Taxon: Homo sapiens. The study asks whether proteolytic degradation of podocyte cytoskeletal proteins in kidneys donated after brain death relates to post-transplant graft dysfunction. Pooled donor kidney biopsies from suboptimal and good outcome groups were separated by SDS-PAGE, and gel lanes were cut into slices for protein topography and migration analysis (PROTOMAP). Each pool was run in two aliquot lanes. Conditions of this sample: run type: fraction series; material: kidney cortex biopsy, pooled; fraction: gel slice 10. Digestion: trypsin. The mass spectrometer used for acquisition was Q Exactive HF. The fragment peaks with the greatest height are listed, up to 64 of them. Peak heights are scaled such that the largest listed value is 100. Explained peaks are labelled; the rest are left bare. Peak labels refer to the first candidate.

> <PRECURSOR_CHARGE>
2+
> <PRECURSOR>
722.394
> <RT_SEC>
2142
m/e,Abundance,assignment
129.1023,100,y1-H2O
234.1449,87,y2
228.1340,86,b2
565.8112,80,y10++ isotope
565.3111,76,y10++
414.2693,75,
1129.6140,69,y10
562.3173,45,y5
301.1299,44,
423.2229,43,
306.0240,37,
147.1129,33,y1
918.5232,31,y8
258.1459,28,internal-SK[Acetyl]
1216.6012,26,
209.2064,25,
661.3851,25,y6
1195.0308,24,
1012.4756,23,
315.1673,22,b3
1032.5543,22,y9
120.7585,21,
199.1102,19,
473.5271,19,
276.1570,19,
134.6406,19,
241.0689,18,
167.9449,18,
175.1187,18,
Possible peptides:
1) INSPNSK[Acetyl]VNTLSK (90%)
Bonds covered: 8 of 12
Source protein: Trifunctional enzyme subunit alpha, mitochondrial (HADHA, P40939)
Location: 54-66
Protein's organism: Homo sapiens
Measured neutral mass: 1442.773 Da
Residues whose order the peaks leave open: I1-N2, S6-K7, N9-L11